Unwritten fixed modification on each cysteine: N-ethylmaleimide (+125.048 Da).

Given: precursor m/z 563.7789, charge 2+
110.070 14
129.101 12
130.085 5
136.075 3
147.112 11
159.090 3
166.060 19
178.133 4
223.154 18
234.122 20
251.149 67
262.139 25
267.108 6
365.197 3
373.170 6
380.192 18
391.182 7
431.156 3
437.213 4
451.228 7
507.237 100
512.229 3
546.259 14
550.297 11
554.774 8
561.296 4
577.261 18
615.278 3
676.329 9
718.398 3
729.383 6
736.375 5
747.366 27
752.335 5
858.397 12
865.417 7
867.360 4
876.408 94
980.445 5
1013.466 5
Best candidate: LHEAVWEDK, high
Molecular formula: C51H75N13O16
Precursor error: -2.0 ppm
Share of listed intensity explained: 85%
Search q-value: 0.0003
Residues the ladder does not order: none
Assignments:
110.070 14 imm. H
129.101 12 y1-H2O
130.085 5 y1-NH3
136.075 3 unknown
147.112 11 y1
159.090 3 imm. W
166.060 19 unknown
178.133 4 unknown
223.154 18 a2
234.122 20 unknown
251.149 67 b2
262.139 25 y2
267.108 6 internal HE
365.197 3 unknown
373.170 6 y3-H2O
380.192 18 b3
391.182 7 y3
431.156 3 internal WED
437.213 4 internal HEAV
451.228 7 b4
507.237 100 y8^2+
512.229 3 unknown
546.259 14 unknown
550.297 11 b5
554.774 8 parent-H2O^2+
561.296 4 unknown
577.261 18 y4
615.278 3 unknown
676.329 9 y5
718.398 3 unknown
729.383 6 unknown
736.375 5 b6
747.366 27 y6
752.335 5 unknown
858.397 12 y7-H2O
865.417 7 b7
867.360 4 unknown
876.408 94 y7
980.445 5 b8
1013.466 5 y8

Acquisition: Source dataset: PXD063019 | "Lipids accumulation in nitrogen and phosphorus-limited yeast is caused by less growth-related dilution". The study covers Yarrowia lipolytica and Rhodotorula toruloides. The sample: strain: IFO0880; material: cells; method: label-free data-dependent acquisition, Orbitrap Fusion Lumos. The enzyme used for digestion was trypsin. Fragmentation mode: HCD.